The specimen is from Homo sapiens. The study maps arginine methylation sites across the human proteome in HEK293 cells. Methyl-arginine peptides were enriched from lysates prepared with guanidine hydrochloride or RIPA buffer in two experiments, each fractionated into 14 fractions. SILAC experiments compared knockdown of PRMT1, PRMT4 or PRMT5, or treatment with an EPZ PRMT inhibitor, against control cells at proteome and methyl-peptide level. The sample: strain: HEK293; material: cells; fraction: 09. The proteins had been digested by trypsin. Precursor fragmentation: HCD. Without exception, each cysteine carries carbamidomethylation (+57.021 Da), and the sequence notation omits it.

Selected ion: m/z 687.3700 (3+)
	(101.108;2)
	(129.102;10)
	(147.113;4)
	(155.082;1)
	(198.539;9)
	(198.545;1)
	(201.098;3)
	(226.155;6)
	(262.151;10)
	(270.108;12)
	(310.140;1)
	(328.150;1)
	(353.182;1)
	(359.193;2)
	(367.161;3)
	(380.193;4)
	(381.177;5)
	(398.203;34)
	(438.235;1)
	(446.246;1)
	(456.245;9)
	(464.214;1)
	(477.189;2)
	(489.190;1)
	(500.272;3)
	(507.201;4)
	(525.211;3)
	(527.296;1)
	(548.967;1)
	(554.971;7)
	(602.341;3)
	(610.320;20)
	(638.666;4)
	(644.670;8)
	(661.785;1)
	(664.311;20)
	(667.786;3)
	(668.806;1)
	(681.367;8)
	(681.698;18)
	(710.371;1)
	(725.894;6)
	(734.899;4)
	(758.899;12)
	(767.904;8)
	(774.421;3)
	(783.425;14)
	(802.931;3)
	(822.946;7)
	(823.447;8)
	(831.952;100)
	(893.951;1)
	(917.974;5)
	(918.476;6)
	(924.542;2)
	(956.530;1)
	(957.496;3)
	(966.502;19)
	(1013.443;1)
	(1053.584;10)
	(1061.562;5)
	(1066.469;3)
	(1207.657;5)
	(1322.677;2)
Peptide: KPGDPPGPPRPPKEPGPPDK, 99%
Mods: none
Calculated mass: 2059.0851 Da
Bonds covered: 11 of 19
Organism: Homo sapiens
Precursor neutral mass: 2059.088 Da
Stretches of unproven order: G3-D4, G7-R10, P11-E14, P18-D19
Explained peaks:
831.952  y16^2+
398.203  b4
610.320  y6
966.502  y19^2+
681.698  precursor-17^3+
783.425  y15^2+
270.108  internal-PGD
129.102  y1-18
456.245  y4
644.670  y19^3+
823.447  y16-18^2+ 13C
681.367  precursor-18^3+
822.946  y16-18^2+
918.476  y18^2+ 13C
226.155  b2
725.894  b14^2+
381.177  b4-17
1061.562  y10
917.974  y18^2+
380.193  b4-18
147.113  y1
734.899  y14^2+
602.341  internal-PPGPPR
500.272  b10^2+
802.931  b16^2+
957.496  b19^2+
774.421  b15^2+
367.161  internal-PGDP
101.108  a1
359.193  y3
464.214  internal-PGDPP
155.082  internal-PG
438.235  y4-18
310.140  internal-DPP